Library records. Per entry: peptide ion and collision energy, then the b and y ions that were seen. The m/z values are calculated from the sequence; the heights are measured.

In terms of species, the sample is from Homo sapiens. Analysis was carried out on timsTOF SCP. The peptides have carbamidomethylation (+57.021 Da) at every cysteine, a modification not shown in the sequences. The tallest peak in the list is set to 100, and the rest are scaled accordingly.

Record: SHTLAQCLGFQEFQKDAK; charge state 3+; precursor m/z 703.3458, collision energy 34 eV
225.098; 19.6 <b2>
319.666; 27.6 <b6++>
326.146; 35.6 <b3>
333.177; 41.1 <y3>
399.682; 100.0 <b7++>
439.230; 20.3 <b4>
461.272; 38.0 <y4>
497.254; 27.6 <y8++>
510.267; 18.4 <b5>
558.269; 30.7 <b10++>
570.788; 46.0 <y9++>
589.330; 21.5 <y5>
638.326; 50.3 <b6>
735.856; 49.7 <y12++>
736.399; 28.2 <y6>
798.356; 23.3 <b7>
835.404; 27.6 <y14++>
865.441; 30.7 <y7>
942.470; 20.3 <y16++>
945.944; 48.5 <b16++>
968.462; 20.3 <b9>
993.500; 14.7 <y8>
1115.530; 24.5 <b10>

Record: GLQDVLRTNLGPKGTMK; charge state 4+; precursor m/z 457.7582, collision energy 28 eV
278.153; 62.5 <y2>
331.189; 77.3 <y6++>
379.201; 40.9 <y3>
436.222; 100.0 <y4>
564.317; 52.3 <y5>
601.837; 58.0 <y11++>
632.854; 84.1 <b12++>
661.370; 95.5 <y6>
718.392; 73.9 <y7>
831.476; 30.7 <y8>

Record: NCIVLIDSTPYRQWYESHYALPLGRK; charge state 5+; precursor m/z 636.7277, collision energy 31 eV
275.081; 100.0 <b2>
360.235; 23.6 <y3>
388.165; 32.7 <b3>
473.319; 20.9 <y4>
487.233; 53.6 <b4>
527.811; 34.5 <y9++>
570.372; 42.7 <y5>
600.317; 32.7 <b5>
635.849; 65.5 <y11++>
683.456; 42.7 <y6>
754.493; 44.6 <y7>
915.460; 57.3 <b8>
917.557; 32.7 <y8>
1054.616; 27.3 <y9>
1305.626; 16.4 <b21++>

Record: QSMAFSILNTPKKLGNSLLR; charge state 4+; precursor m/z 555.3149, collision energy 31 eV
301.685; 42.2 <y5++>
347.138; 39.8 <b3>
401.287; 32.0 <y3>
418.175; 79.7 <b4>
450.785; 56.2 <y8++>
488.319; 20.3 <y4>
514.832; 54.7 <y9++>
563.359; 100.0 <y10++>
565.244; 53.1 <b5>
602.362; 98.4 <y5>
613.883; 26.6 <y11++>
659.383; 82.0 <y6>
670.904; 31.2 <y12++>
727.446; 42.2 <y13++>
772.468; 32.0 <y7>
783.988; 39.1 <y14++>
827.504; 89.1 <y15++>
900.562; 58.6 <y8>
901.038; 47.7 <y16++>
1028.657; 30.5 <y9>
1125.710; 23.4 <y10>

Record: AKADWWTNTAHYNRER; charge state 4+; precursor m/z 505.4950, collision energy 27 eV
287.656; 53.8 <y4++>
304.162; 47.6 <y2>
369.188; 57.8 <y5++>
386.203; 64.0 <b4>
430.208; 40.8 <b7++>
437.718; 81.0 <y6++>
473.236; 64.6 <y7++>
523.760; 100.0 <y8++>
537.754; 43.5 <b9++>
572.283; 47.6 <b5>
573.272; 49.0 <b10++>
574.306; 51.7 <y4>
580.781; 37.4 <y9++>
631.305; 71.4 <y10++>
724.345; 60.5 <y11++>
737.369; 6.1 <y5>
758.362; 6.8 <b6>
817.385; 46.9 <y12++>
858.406; 29.2 <b14++>
859.410; 40.1 <b7>
874.428; 48.3 <y6>

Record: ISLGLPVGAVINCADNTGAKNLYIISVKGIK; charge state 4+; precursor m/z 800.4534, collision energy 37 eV
260.197; 30.0 <y2>
317.218; 6.0 <y3>
371.229; 100.0 <b4>
445.313; 47.3 <y4>
484.313; 38.7 <b5>
544.382; 12.0 <y5>
567.368; 73.3 <y10++>
581.366; 30.0 <b6>
624.390; 33.3 <y11++>
631.414; 44.7 <y6>
680.434; 26.7 <b7>
737.456; 6.0 <b8>
744.498; 34.0 <y7>
752.466; 38.7 <y14++>
802.990; 40.7 <y15++>
808.493; 26.7 <b9>
857.582; 46.7 <y8>
860.012; 25.3 <y16++>
907.561; 17.3 <b10>
917.525; 65.3 <y17++>
953.044; 44.7 <y18++>
976.517; 6.0 <b20++>
1020.645; 17.3 <y9>
1033.059; 34.0 <y19++>
1033.539; 37.3 <b21++>
1090.081; 13.3 <y20++>
1260.186; 32.0 <y24++>

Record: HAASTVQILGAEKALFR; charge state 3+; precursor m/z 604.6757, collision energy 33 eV
322.187; 58.8 <y2>
367.172; 27.7 <b4>
404.719; 73.1 <b8++>
435.271; 36.1 <y3>
446.256; 100.0 <y8++>
468.220; 19.3 <b5>
502.798; 67.2 <y9++>
506.309; 34.4 <y4>
567.289; 37.0 <b6>
589.812; 42.0 <b12++>
634.404; 42.0 <y5>
695.347; 72.3 <b7>
723.427; 17.7 <y13++>
763.446; 7.6 <y6>
802.462; 18.5 <y15++>
808.431; 7.6 <b8>
819.454; 61.3 <b16++>
834.483; 10.1 <y7>
891.505; 28.6 <y8>
921.515; 39.5 <b9>
1117.673; 26.9 <y10>
1245.731; 21.9 <y11>

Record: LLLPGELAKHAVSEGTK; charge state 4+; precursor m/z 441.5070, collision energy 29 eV
227.175; 53.5 <b2>
248.160; 32.5 <y2>
305.182; 45.8 <y3>
340.259; 43.3 <b3>
414.714; 7.0 <y8++>
434.225; 56.7 <y4>
514.280; 53.5 <y10++>
521.257; 100.0 <y5>
570.822; 42.0 <y11++>
620.325; 60.5 <y6>
635.344; 59.9 <y12++>
663.854; 53.5 <y13++>
691.362; 26.1 <y7>
712.381; 45.8 <y14++>
828.421; 22.9 <y8>
956.516; 30.6 <y9>
1027.553; 32.5 <y10>

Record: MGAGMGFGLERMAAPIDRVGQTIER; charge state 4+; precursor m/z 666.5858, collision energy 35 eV
260.106; 100.0 <b3>
304.162; 74.5 <y2>
317.128; 91.5 <b4>
479.775; 72.4 <y8++>
518.293; 52.1 <y4>
537.289; 68.1 <y9++>
554.257; 13.8 <b11++>
619.778; 38.3 <b12++>
642.357; 26.6 <y11++>
646.352; 39.4 <y5>
677.875; 40.4 <y12++>
703.373; 81.9 <y6>
802.442; 20.2 <y7>
1006.539; 9.6 <y18++>
1180.587; 27.7 <b23++>

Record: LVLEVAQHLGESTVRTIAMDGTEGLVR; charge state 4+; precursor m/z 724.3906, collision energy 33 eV
213.160; 44.5 <b2>
326.244; 41.4 <b3>
444.293; 100.0 <y4>
445.758; 89.1 <b8++>
455.286; 29.7 <b4>
554.355; 15.6 <b5>
573.336; 25.8 <y5>
625.392; 37.5 <b6>
638.848; 93.0 <b12++>
674.383; 39.8 <y6>
689.372; 34.4 <b13++>
709.875; 35.2 <y13++>
731.405; 35.2 <y7>
846.432; 40.6 <y8>
867.481; 57.8 <b16++>
946.481; 50.8 <y18++>
959.541; 71.1 <b18++>
977.472; 32.8 <y9>
1048.509; 25.0 <y10>
1262.641; 7.8 <y12>

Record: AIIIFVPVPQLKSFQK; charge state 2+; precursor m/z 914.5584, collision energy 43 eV
298.213; 83.3 <b3>
558.365; 100.0 <b5>
657.433; 87.9 <b6>
750.451; 90.9 <y6>
1171.683; 19.7 <y10>

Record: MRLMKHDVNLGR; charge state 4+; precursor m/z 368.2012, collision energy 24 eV
288.149; 79.6 <b2>
345.224; 45.6 <y3>
401.233; 34.0 <b3>
456.731; 79.6 <b7++>
459.267; 34.0 <y4>
532.273; 100.0 <b4>
558.336; 8.7 <y5>
660.368; 43.7 <b5>